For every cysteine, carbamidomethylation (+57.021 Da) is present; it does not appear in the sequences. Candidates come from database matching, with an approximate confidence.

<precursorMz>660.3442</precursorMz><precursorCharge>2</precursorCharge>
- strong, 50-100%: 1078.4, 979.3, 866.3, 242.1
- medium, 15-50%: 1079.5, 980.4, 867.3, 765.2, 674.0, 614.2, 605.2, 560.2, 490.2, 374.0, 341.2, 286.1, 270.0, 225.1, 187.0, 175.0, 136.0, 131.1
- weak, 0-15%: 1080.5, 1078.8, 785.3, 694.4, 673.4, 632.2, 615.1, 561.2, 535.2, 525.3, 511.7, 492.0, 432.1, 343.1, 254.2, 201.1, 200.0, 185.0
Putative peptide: LQVLTCDAMLR (99%)
Modified residues: only the fixed ones
Elemental formula: C55H98N16O17S2
Calculated monoisotopic mass: 1318.6737 Da
Matched intensity: 60%
Bond coverage: 7 of 10
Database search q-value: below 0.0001
Protein: DNA gyrase subunit A (gyrA, Q10X34)
Species: Trichodesmium erythraeum
Matched peaks:
y9: 1078.4
y8: 979.3
b2: 242.1
y7: 866.3
y8 isotope: 980.4
y7 isotope: 867.3
y4: 490.2
y5: 605.2
y6: 765.2
y1: 175.0
b2-NH3: 225.1
b3: 341.2
y2-H2O: 270.0

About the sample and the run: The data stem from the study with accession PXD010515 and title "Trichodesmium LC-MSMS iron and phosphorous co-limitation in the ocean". In terms of species, the sample is from Trichodesmium erythraeum IMS101. Recorded for this sample: strain: IMS101. Protein digestion was performed with trypsin. Spectrometer: Orbitrap Fusion. Fragments were measured at unit resolution, so match them within 0.5 m/z.